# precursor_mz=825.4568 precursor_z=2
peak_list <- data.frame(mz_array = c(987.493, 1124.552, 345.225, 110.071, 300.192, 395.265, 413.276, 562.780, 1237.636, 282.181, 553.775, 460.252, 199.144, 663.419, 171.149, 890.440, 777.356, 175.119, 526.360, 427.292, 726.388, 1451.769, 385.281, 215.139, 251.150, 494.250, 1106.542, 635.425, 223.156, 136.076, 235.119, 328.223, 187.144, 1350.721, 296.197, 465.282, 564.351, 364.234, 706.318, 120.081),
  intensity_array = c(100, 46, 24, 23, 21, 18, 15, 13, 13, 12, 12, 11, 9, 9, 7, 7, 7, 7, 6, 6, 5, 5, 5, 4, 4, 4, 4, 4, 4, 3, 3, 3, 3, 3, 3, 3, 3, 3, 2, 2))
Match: VVTLIHPIAMDDGLR (99%)
Precursor error: +1.2 ppm
Intensity explained: 97%
Bonds covered: 11 of 14
Specificity: one end was not made by the enzyme
Matched peaks:
m/z 110.07: imm H
m/z 171.15: a2
m/z 175.12: y1
m/z 187.14: internal TL-28
m/z 199.14: b2
m/z 215.14: internal TL
m/z 223.16: internal IH-28
m/z 235.12: internal HP
m/z 251.15: internal IH
m/z 282.18: b3-18
m/z 300.19: b3
m/z 328.22: internal TLI
m/z 345.23: y3
m/z 364.23: internal LIH
m/z 385.28: a4
m/z 395.27: b4-18
m/z 413.28: b4
m/z 427.29: internal VTLI
m/z 460.25: y4
m/z 465.28: internal TLIH
m/z 494.25: y9^2
m/z 526.36: b5
m/z 553.78: y10-18^2
m/z 562.78: y10^2
m/z 635.43: a6
m/z 663.42: b6
m/z 706.32: y6
m/z 726.39: y13^2
m/z 777.36: y7
m/z 890.44: y8
m/z 987.49: y9
m/z 1106.54: y10-18
m/z 1124.55: y10
m/z 1237.64: y11
m/z 1350.72: y12
m/z 1451.77: y13

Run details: The proteins underwent trypsin digestion. Precursors were fragmented using HCD.